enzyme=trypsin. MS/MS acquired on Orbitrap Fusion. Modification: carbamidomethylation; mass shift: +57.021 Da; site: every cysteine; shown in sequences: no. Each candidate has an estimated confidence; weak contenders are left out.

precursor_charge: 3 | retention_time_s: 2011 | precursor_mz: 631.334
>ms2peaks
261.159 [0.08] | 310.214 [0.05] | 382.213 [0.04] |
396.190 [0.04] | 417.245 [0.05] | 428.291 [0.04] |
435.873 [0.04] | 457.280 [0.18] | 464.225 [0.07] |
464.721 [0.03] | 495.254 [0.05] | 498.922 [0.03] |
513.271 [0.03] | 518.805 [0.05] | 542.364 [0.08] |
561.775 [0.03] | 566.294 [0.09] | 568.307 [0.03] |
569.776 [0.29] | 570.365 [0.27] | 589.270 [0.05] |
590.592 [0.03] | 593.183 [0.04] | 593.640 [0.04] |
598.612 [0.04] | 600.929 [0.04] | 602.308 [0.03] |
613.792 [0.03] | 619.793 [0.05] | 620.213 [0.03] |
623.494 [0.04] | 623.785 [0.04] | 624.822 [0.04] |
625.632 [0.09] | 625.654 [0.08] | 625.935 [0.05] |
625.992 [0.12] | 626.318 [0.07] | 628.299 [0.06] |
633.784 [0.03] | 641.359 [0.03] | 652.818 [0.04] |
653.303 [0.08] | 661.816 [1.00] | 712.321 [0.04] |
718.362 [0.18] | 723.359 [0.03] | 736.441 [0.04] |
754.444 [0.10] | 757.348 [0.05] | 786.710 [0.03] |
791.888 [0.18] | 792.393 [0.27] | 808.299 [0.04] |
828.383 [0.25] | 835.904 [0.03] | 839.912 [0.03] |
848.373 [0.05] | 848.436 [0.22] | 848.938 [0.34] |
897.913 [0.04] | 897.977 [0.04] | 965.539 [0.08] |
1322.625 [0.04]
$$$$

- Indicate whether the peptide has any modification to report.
  No, nothing to report.

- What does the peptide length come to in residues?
  Its length is 17 residues.

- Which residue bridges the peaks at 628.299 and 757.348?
  A difference of 129.049 is observed; it matches glutamate (E), residue mass 129.043.

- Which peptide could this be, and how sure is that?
  PVIFIPSPNVAEDHQTK
Certainty: 99%

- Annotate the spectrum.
  y4: 513.271
y5: 628.299
y6: 757.348
y7: 828.383
y8(2+): 464.225
y10(2+): 569.776
y12: 1322.625
y12(2+): 661.816
y13(2+): 718.362
y14(2+): 791.888
y15(2+): 848.436
y16(2+): 897.977
b3: 310.214
b4: 457.280
b5: 570.365
b7: 754.444
b9: 965.539
y12-18(2+): 652.818
y12-17(2+): 653.303
y15-17(2+): 839.912
b7-18: 736.441
a5: 542.364
precursor-17(3+): 625.654
int(IF): 261.159
int(PSPNV): 495.254
int(PSPNVA): 566.294
precursor-17(3+) 13C: 625.992
y14(2+) 13C: 792.393
y15(2+) 13C: 848.938